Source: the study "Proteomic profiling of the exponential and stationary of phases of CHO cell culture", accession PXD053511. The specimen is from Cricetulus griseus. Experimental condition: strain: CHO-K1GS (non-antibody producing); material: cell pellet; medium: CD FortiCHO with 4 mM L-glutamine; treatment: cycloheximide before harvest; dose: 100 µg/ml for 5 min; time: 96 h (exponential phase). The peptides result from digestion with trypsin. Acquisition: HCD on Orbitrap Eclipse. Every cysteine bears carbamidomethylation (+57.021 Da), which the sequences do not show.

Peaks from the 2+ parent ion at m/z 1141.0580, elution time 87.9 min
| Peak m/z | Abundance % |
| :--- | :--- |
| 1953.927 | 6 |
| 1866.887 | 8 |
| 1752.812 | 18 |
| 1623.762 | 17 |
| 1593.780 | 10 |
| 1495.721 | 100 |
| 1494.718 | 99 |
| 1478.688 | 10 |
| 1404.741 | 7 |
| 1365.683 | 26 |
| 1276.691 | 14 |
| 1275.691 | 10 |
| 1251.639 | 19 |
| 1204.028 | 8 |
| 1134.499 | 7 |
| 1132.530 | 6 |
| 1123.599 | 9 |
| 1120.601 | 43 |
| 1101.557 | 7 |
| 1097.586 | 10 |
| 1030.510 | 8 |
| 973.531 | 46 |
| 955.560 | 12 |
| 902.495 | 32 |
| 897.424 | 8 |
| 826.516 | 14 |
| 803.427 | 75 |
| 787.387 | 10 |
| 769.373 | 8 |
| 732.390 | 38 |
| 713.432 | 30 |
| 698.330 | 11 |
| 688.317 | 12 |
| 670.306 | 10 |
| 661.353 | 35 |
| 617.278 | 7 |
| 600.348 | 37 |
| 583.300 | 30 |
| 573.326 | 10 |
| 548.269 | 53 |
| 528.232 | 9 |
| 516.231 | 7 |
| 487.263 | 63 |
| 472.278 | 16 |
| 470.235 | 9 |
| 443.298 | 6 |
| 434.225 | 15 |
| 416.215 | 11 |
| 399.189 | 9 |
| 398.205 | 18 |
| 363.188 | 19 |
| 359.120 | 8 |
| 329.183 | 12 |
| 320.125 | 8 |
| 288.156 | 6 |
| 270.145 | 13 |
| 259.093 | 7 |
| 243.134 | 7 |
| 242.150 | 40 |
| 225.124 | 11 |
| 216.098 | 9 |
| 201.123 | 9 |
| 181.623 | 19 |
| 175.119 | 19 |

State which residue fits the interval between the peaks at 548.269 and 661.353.
Peak-to-peak difference 113.084; matches leucine or isoleucine (L/I), residue mass 113.084.

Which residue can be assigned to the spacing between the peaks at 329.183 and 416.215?
The residue mass of serine (S) is 87.032, which matches the gap of 87.032.

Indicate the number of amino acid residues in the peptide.
Peptide length = 21 residues.

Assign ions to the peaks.
363.188,y3
434.225,y4
548.269,y5
661.353,y6
732.390,y7
803.427,y8
902.495,y9
973.531,y10
1120.601,y11
1251.639,y12
1365.683,y13
1494.718,y14
1623.762,y15
1752.812,y16
242.150,b2
329.183,b3
416.215,b4
787.387,b7
1478.688,b13
225.124,b2-NH3
398.205,b4-H2O
399.189,b4-NH3
769.373,b7-H2O
201.123,SL internal
216.098,QS internal
243.134,LE internal
259.093,EE internal
270.145,SSL-H2O internal
288.156,SSL internal
1495.721,y14 isotope

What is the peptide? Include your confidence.
IQSSLEEENMFAVAAINASEK - 0.99

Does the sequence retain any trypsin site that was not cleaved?
No.

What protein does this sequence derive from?
Nuclear pore complex protein (Nup107, G3GY25), residues 236 to 256.